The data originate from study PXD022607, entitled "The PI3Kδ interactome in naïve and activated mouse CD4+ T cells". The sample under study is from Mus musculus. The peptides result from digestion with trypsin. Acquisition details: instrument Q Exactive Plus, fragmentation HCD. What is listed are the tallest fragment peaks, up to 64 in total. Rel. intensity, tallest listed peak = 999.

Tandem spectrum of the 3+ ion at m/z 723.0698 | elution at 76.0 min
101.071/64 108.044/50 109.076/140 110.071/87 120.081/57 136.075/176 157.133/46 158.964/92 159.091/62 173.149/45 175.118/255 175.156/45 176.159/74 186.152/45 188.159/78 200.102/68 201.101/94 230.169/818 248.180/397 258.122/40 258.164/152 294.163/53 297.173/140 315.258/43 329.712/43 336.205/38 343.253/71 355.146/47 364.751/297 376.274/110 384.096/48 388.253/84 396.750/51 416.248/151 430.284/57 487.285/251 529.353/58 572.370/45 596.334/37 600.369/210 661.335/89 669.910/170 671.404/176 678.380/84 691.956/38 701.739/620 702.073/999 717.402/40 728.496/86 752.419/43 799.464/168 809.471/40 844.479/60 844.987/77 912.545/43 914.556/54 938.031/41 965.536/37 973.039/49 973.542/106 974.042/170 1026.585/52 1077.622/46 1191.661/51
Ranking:
#1 [+229.1629]-WAIAQLNYADM[+15.9949]LK[+229.1629]R - firm
PTMs: a TMT 6/10/11-plex tag on the N-terminus, oxidation on M11 and a TMT 6/10/11-plex tag on K13 | Precursor error: -6.9 ppm | Matched intensity: 60% | Cleavages seen: 9 of 13 | Protein match: Cytoplasmic dynein 1 heavy chain 1 (Dync1h1, Q9JHU4) | Protein positions: 3393-3406 | Measured neutral mass: 2166.188 Da | Order not shown by the fragments: Y8-D10, M11-K13
Fragment matches: 101.071 [imm Q], 136.075 [imm Y], 159.091 [imm W], 175.118 [y1], 230.169 [whole tag], 364.751 [y4-CH4SO^2+], 388.253 [a1], 396.750 [y4^2+], 416.248 [b1], 487.285 [b2], 572.370 [a3], 600.369 [b3], 671.404 [b4], 701.739 [precursor-CH4SO^3+], 702.073 [precursor-CH4SO^3+ M+1], 717.402 [precursor-NH3^3+], 728.496 [y4-CH4SO], 799.464 [b5], 912.545 [b6], 914.556 [y6-CH4SO], 1026.585 [b7], 1077.622 [y7-CH4SO], 1191.661 [y8-CH4SO]